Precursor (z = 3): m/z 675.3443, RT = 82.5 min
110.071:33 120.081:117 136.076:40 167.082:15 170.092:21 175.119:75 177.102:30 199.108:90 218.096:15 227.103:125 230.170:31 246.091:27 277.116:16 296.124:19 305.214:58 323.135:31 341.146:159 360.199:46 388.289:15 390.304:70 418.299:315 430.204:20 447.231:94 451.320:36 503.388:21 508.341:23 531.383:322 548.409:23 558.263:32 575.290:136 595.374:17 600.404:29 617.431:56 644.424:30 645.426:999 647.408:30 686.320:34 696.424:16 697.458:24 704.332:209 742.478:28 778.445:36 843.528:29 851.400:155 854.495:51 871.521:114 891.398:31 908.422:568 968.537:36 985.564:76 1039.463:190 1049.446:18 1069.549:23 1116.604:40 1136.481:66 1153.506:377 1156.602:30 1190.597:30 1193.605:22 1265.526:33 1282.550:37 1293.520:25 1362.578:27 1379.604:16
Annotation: y1 +R = 175.119 | y3 +GQ = 360.199 | y4 +S = 447.231 | y5 +Q = 575.290 | y6 +E = 704.332 | y7 +F = 851.400 | y8 +G = 908.422 | y9 +M = 1039.463 | y10 +N = 1153.506 | y11 +E = 1282.550 | y12 +P = 1379.604 | b1 +(+304.21)-L = 418.299 | b2 +I = 531.383 | b3 +N = 645.426 | b4 +P = 742.478 | b5 +E = 871.521 | b6 +N = 985.564 | b7 +M = 1116.604 | y4-NH3 = 430.204 | y5-NH3 = 558.263 | y6-H2O = 686.320 | y8-NH3 = 891.398 | y10-NH3 = 1136.481 | y11-NH3 = 1265.526 | y12-NH3 = 1362.578 | b5-NH3 = 854.495 | b6-NH3 = 968.537 | b8-NH3 = 1156.602 | a1 = 390.304 | a2 = 503.388 | a3 = 617.431 | a5 = 843.528 | int(PE-CO) = 199.108 | int(NM-CO) = 218.096 | int(PE) = 227.103 | int(NM) = 246.091 | int(FE) = 277.116 | int(NPE-H2O) = 323.135 | int(NPE) = 341.146 | imm F = 120.081 | cleaved tag = 305.214
Proposed peptide: (+304.21)-LINPENMGFEQSGQR
Estimated probability: 99%
Modified residues: a TMTpro tag on the N-terminus; Chemical formula: C80[13C]7H139N23[15N]2O28S; Precursor mass error: -0.3 ppm; Matched intensity: 89%; Bond coverage: 13 of 14; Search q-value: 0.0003; Protein: Sacsin (Sacs, D4A1D3)

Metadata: Derived from Rattus norvegicus. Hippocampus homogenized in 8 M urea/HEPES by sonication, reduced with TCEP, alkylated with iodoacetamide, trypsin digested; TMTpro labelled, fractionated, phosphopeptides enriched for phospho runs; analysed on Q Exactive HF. Sample conditions: material: hippocampus; time: young adult (8 weeks old at start); tmt mix: ethanol gavage and water gavage rats; fraction: 4. Protein digestion was performed with trypsin. Recorded on Q Exactive HF.